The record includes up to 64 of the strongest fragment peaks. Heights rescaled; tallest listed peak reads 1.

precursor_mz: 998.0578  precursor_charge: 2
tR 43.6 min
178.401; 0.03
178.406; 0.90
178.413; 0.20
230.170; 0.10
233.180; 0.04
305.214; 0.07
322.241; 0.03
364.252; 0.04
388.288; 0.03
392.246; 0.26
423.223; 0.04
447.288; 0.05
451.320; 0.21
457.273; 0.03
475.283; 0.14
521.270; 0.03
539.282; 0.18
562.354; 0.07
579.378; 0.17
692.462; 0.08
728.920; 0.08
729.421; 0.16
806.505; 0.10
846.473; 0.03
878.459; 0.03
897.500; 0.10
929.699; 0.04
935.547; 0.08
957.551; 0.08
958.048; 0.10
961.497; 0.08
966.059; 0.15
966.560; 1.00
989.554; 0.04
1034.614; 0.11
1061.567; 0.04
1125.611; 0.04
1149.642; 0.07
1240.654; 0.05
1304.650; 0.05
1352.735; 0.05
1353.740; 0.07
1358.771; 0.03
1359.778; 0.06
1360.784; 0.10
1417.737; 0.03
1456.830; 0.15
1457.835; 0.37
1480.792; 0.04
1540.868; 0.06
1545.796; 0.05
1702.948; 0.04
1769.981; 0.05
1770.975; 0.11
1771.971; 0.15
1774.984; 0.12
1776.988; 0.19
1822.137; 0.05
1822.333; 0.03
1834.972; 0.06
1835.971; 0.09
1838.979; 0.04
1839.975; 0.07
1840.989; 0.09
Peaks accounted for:
y1 +K[TMTpro]: 451.320
y2 +Q: 579.378
y3 +I: 692.462
y4 +N: 806.505
y5 +E: 935.547
y6 +V: 1034.614
y7 +D: 1149.642
y9 +PL: 1359.778
y10 +P: 1456.830
y10++: 728.920
b1 +[TMTpro]-S: 392.246
b2 +M[Oxidation]: 539.282
b5 +PPL: 846.473
b6 +D: 961.497
y2-NH3: 562.354
b2-CH4SO: 475.283
b2-H2O: 521.270
b6-CH4SO: 897.500
b8-CH4SO: 1125.611
b10-CH4SO: 1352.735
b11-CH4SO: 1480.792
a1: 364.252
precursor-CH4SO++: 966.059
internal PPLD: 423.223
cleaved tag: 305.214
b10-CH4SO 13C: 1353.740
y9 13C: 1360.784
What it could be:
1. [TMTpro]-SM[Oxidation]PPLDVENIQK[TMTpro]	confident, 99%
Chemical formula: C75[13C]14H149N17[15N]4O27S; Mass error: +0.3 ppm; Matched intensity: 36%; Bonds covered: 10 of 11; Protein: Lamina-associated polypeptide 2, isoform alpha (TMPO, P42166); Species: Homo sapiens; Measured neutral mass: 1994.101 Da; Stretches of unproven order: P4-L5

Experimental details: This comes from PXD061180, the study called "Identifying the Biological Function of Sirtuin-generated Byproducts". Organism: Homo sapiens. Experimental condition: strain: HCT116; material: cell lysate; extract: soluble fraction after 48-58 °C heat gradient; multiplexed treatments: water control, O-acetyl-ADP-ribose, ADP-ribose, nicotinamide, NAD, AMP (1 mM each). Digested with trypsin. Instrument: Orbitrap Fusion Lumos; fragmentation: HCD.